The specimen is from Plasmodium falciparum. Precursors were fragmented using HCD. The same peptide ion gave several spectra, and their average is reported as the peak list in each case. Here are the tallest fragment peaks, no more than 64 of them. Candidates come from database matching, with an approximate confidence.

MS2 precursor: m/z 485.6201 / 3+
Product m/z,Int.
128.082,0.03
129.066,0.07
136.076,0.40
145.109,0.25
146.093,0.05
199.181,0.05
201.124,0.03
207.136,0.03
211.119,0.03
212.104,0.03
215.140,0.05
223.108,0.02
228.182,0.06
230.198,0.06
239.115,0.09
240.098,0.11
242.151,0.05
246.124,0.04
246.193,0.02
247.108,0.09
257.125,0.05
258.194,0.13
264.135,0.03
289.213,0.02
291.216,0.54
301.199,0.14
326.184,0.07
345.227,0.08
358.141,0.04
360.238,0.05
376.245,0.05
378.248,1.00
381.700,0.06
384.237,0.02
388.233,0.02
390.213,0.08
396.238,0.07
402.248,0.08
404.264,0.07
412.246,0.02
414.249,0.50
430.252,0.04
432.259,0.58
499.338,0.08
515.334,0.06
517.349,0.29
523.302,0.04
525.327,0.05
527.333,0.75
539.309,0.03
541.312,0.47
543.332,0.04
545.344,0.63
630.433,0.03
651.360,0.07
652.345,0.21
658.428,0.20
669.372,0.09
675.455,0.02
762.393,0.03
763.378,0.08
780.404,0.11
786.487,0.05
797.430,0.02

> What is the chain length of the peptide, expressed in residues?
It has 10 residues.

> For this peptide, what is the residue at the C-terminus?
Lysine (K).

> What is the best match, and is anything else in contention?
- [iTRAQ4plex]-LSSLIQQYSK[iTRAQ4plex] [0.99]

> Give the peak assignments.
{"136.08": "immonium Y", "145.11": "whole tag", "201.12": "SL internal", "230.20": "a(1)", "242.15": "IQ internal", "257.13": "QQ internal", "258.19": "b(1)", "291.22": "y(1)", "326.18": "y(4)-18^2", "345.23": "b(2)", "360.24": "y(2)-18", "378.25": "y(2)", "390.21": "y(5)-18^2", "404.26": "a(3)", "414.25": "b(3)-18", "432.26": "b(3)", "517.35": "a(4)", "523.30": "y(3)-18", "527.33": "b(4)-18", "541.31": "y(3)", "545.34": "b(4)", "630.43": "a(5)", "651.36": "y(4)-18", "652.35": "y(4)-17", "658.43": "b(5)", "669.37": "y(4)", "780.40": "y(5)-17", "786.49": "b(6)", "797.43": "y(5)"}